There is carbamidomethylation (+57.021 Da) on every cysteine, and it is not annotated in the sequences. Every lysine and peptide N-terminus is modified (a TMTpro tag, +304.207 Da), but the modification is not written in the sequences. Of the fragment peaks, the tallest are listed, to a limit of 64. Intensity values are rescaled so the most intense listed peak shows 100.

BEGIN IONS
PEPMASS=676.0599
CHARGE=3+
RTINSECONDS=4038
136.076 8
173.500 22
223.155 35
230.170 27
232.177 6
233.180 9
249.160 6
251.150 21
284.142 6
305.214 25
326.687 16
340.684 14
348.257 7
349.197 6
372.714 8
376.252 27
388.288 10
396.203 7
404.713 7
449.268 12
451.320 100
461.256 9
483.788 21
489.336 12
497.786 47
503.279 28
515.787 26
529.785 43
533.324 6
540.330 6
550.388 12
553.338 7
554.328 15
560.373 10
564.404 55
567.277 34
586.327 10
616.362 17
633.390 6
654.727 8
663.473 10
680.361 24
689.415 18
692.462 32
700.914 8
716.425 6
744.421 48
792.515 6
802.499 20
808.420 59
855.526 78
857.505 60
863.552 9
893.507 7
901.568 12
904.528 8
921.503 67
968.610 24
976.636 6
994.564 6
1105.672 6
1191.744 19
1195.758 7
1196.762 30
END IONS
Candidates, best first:
1) M[Oxidation]DLQLHIYQLK 0.99
Modifications: oxidation on M1
Chemical formula: C80[13C]14H154N18[15N]4O24S
Monoisotopic mass: 2025.1578 Da
Precursor mass error: +0.0 ppm
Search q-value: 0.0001
Protein: Calcium-dependent secretion activator 1 (Cadps, Q62717)
Position in protein: 1213-1223
Protein's organism: Rattus norvegicus
Measured neutral mass: 2025.158 Da
Order not fixed by the main ion series: M1-D2
What each peak is:
y1: 451.320
y4: 855.526
b5: 921.503
b5-CH4SO: 857.505
b4: 808.420
y2: 564.404
b4-CH4SO: 744.421
b6++: 529.785
int LH-CO: 223.155
b2: 567.277
y3: 692.462
b2-CH4SO: 503.279
cleaved tag: 305.214
y5: 968.610
b3: 680.361
int LH: 251.150
b3-CH4SO: 616.362
b7++: 586.327
imm Y: 136.076
precursor-CH4SO+++: 654.727
y6++: 553.338
a5: 893.507
y6: 1105.672
b6-CH4SO: 994.564

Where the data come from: Sample species: Rattus norvegicus. Sample details: material: whole brain. Digest: trypsin. Measured on Orbitrap Fusion (HCD).